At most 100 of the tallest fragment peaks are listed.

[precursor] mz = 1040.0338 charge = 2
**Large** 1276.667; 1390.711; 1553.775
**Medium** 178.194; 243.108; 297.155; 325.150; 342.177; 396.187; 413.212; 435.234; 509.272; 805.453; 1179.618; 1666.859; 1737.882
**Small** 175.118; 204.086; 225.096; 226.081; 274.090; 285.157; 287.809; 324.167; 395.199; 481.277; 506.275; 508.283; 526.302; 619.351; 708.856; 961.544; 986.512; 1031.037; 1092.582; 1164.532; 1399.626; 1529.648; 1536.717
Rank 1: QNVAIYNPSMGVSVLAPYR
Reliability: 0.99
Molecular formula: C93H147N25O27S
Precursor error: -4.3 ppm
Protein's organism: Homo sapiens
Neutral mass: 2078.053 Da
Order not fixed by the main ion series: Q1-N2, G11-V12, S13-V14, P17-Y18
Peaks accounted for: 175.118 y1, 225.096 b2-H2O, 226.081 b2-NH3, 243.108 b2, 285.157 NVA internal, 324.167 b3-H2O, 325.150 b3-NH3, 342.177 b3, 395.199 b4-H2O, 396.187 b4-NH3, 413.212 b4, 435.234 y3, 481.277 y9^2, 506.275 y4, 508.283 b5-H2O, 509.272 b5-NH3, 526.302 b5, 619.351 y5, 805.453 y7, 961.544 y9, 1031.037 precursor-H2O^2, 1092.582 y10, 1179.618 y11, 1276.667 y12, 1390.711 y13, 1553.775 y14, 1666.859 y15, 1737.882 y16

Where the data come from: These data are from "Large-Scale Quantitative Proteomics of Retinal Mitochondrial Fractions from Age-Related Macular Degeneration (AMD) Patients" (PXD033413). Organism(s): Homo sapiens. Protein digestion was performed with trypsin. The mass spectrometer used for acquisition was Orbitrap Fusion Lumos.